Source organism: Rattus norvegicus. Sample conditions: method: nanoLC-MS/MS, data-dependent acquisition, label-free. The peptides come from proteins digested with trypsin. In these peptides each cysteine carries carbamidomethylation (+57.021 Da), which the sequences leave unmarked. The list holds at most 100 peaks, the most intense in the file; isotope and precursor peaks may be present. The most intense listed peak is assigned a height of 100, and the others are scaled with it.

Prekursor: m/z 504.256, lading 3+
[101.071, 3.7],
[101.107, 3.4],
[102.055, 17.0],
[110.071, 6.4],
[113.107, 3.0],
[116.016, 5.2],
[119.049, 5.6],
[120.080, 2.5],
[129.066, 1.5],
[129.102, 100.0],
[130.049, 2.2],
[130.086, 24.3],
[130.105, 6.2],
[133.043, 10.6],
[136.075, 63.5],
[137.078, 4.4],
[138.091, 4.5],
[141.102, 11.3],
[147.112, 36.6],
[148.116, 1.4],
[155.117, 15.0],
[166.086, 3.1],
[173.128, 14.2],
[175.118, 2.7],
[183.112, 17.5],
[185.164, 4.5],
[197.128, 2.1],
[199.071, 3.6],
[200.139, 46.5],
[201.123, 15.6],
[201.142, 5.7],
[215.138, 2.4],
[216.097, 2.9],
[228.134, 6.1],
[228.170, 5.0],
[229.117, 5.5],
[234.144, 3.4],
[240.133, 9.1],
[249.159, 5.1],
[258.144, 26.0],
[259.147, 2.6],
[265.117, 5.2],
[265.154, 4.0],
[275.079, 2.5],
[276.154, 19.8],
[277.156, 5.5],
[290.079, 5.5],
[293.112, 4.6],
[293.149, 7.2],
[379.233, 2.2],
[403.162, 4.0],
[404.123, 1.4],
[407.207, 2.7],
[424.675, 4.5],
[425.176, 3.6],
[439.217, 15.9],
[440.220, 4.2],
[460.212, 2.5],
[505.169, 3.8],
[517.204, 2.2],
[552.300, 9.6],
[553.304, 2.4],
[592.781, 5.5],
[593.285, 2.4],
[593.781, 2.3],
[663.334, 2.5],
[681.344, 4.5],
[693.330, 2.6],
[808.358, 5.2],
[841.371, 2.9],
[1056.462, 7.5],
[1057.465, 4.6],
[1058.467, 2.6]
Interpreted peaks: {"129.102": "y1-H2O", "136.075": "Imm-Y", "200.139": "a2", "147.112": "y1", "258.144": "y2-H2O", "130.086": "y1-NH3", "276.154": "y2", "102.055": "Imm-E", "439.217": "y3", "133.043": "Imm-C(cam)", "552.300": "y4", "1056.462": "y8", "130.105": "y1-H2O 13C", "228.134": "b2", "201.142": "a2 13C", "290.079": "int(CE)", "277.156": "int(LY)", "592.781": "y9²⁺", "265.117": "int(YE-CO)", "249.159": "int(LY-CO)", "228.170": "int(VK)", "1057.465": "y8 13C", "293.112": "int(YE)", "681.344": "y5", "137.078": "Imm-Y 13C", "440.220": "y3 13C", "403.162": "int(CEL)", "505.169": "int(TNCE)", "101.107": "Imm-K", "216.097": "int(TN)", "841.371": "y6", "259.147": "y2-H2O 13C", "1058.467": "y8 13C2", "663.334": "y5-H2O", "275.079": "int(NC)", "593.285": "y9²⁺ 13C", "553.304": "y4 13C", "593.781": "y9²⁺ 13C2", "517.204": "int(NCEL)", "148.116": "y1 13C", "404.123": "int(NCE)"}
Proposed peptide: NLVKTNCELYEK
How sure: firm
Mods: only the fixed ones | Elemental formula: C65H107N17O22S | Calculated monoisotopic mass: 1509.7497 Da | Explained intensity: 73% | Bond coverage: 9 of 11 | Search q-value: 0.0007 | Protein: Albumin (Alb, P02770) | Location: 410-421 | Species: Rattus norvegicus | Measured neutral mass: 1509.746 Da